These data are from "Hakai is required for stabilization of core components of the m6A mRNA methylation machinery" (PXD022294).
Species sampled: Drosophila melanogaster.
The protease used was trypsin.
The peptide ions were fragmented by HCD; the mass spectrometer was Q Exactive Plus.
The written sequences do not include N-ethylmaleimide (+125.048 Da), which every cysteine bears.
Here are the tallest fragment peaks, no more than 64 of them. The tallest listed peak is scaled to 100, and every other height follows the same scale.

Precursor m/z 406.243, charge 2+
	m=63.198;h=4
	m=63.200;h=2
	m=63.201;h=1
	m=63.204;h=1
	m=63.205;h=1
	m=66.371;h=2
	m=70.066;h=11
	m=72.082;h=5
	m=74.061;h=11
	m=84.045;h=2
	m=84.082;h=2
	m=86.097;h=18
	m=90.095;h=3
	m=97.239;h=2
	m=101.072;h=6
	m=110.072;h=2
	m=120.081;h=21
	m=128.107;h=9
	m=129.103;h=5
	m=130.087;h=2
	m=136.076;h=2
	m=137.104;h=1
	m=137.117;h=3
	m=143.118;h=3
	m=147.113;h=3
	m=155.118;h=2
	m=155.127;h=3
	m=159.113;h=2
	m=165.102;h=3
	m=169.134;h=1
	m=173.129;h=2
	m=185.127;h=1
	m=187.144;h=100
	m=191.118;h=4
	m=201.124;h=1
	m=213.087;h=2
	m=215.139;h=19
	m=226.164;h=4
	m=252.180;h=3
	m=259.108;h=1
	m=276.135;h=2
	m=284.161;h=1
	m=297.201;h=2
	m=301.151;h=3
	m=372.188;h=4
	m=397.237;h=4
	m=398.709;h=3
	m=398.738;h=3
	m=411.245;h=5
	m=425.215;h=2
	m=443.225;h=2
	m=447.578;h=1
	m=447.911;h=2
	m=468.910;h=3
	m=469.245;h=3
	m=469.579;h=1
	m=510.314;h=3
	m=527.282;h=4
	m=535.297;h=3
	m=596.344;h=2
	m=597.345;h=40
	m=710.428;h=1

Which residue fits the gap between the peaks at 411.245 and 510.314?
Difference 99.069, in line with valine (V) (residue mass 99.068).

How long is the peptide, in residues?
The peptide is 8 residues long.

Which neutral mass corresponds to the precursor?
810.471 Da, which is the difference m/z − 1.00728 multiplied by 2.

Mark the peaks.
a2+ (187.144); y6+ (597.345); b2+ (215.139); imm. L/I (86.097); a1+ (74.061); y4+ (411.245); imm. V (72.082); int SVNA (372.188); y2+ (226.164); precursor-H2O++ (397.237); y1-H2O+ (137.117); y5+ (510.314); y1+ (155.127); int SVN (301.151); y3+ (297.201); int LS-CO (173.129); y7+ (710.428); b3-H2O+ (284.161); int LS (201.124)

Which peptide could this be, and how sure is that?
1. TLSVNAAK(+8) (almost certain, 99%)